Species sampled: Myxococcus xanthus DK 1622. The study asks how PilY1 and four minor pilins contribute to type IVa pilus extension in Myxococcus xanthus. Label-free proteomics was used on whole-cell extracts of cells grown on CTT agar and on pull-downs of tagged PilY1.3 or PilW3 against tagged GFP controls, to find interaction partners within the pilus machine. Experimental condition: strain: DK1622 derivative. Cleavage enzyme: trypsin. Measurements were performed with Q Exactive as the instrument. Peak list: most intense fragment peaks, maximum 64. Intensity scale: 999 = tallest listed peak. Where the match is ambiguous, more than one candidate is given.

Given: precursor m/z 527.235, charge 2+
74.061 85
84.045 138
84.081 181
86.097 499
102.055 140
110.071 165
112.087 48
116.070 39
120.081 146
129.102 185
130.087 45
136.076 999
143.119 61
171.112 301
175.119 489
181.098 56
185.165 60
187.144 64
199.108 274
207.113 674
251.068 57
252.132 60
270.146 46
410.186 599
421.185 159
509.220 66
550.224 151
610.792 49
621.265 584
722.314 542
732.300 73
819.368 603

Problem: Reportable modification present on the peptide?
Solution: No, there is none to report.

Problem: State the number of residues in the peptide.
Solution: It has 9 residues.

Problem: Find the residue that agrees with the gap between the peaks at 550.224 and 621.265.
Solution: A difference of 71.041 is observed; it matches alanine (A), residue mass 71.037.

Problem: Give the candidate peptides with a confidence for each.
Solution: AYPTAEMDR
Match probability: 0.99
Next best: none close

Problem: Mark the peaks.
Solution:
74.061  imm. T
84.045  imm. E-H2O
102.055  imm. E
112.087  imm. R-NH3
136.076  imm. Y
171.112  int PT-CO
175.119  y1
181.098  int PT-H2O
199.108  int PT
207.113  a2
252.132  int PTA-H2O
270.146  int PTA
410.186  y7++
421.185  y3
550.224  y4
621.265  y5
722.314  y6
819.368  y7